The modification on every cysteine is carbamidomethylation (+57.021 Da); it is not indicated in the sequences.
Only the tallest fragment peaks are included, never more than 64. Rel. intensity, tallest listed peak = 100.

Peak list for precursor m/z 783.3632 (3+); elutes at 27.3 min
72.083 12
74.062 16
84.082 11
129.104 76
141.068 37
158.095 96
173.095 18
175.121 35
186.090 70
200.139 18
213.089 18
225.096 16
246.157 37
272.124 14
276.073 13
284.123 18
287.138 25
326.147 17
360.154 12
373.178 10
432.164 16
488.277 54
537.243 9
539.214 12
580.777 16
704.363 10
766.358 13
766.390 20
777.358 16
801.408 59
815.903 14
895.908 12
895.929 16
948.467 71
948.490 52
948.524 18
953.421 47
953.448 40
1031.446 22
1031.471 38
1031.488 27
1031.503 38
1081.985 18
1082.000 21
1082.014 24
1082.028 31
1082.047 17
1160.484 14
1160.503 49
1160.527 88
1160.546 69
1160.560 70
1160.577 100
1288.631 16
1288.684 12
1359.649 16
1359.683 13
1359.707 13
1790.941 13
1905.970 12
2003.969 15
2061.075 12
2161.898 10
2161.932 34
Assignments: y1 +R (175.121), y2 +A (246.157), y4 +LE (488.277), y6 +TD (704.363), y7 +P (801.408), y8 +F (948.490), y10 +PD (1160.560), y10++ (580.777), y11 +K (1288.631), y12 +A (1359.683), y14++ +GD (766.358), y15++ +V (815.903), y16++ +C (895.929), y17++ +D (953.448), y19++ +GV (1031.488), y20++ +T (1082.000), b2 +NA (186.090), b3 +T (287.138), b4-H2O (326.147), a2 (158.095), parent-H2O+++ (777.358), internal-GVD (272.124), internal-PDF (360.154), Imm-V (72.083), Imm-K-NH3 (84.082)
Best match: NATGVDCVGDAKPDFPTDLEAR (confident, 99%)
Modified residues: only the fixed ones
Theoretical neutral mass: 2347.0750 Da
Intensity explained: 41%
Backbone bonds with an ion: 15 of 21
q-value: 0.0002
Measured neutral mass: 2347.068 Da

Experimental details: Material from Streptomyces globisporus was analysed. Streptomyces isolates from the rhizosphere of wild medicinal plants are screened for novel bioactive compounds, with shotgun proteomics used to support discovery and characterization. Isolates were grown in ISP-4 broth for three days and their intracellular proteins were profiled. Recorded for this sample: material: mycelium; setting: rhizosphere isolate of wild medicinal plants; medium: ISP-4 broth; time: 3 days growth; extract: intracellular proteins, tryptic digest. Protein cleavage by trypsin. Instrument for these spectra: TripleTOF 5600.